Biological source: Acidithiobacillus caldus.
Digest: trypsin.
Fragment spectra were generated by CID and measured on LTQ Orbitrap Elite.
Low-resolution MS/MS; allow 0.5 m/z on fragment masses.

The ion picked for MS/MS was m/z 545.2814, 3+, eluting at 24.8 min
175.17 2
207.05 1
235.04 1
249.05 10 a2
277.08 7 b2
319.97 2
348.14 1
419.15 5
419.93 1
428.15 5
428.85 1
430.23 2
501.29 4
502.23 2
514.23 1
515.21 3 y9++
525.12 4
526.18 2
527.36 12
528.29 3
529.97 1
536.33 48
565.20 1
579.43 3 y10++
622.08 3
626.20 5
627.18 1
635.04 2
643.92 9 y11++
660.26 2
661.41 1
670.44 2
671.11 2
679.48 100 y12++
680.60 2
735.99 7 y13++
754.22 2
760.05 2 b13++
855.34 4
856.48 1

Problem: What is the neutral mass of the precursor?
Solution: Mass (neutral) 1632.822 Da, computed as (m/z − 1.00728) × 3.

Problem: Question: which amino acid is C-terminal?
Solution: Proline (P).

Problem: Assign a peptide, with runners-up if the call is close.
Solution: YLAEQNQQTEGKKP, 0.99

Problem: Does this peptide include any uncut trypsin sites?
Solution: Yes, 1: after K12.

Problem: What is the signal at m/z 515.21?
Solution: For m/z 515.21, the assignment is y9++: the last 9 residues (NQQTEGKKP), charge 2+.

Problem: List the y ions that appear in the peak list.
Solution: y9, y10, y11, y12 and y13.

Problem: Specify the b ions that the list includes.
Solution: b2 and b13.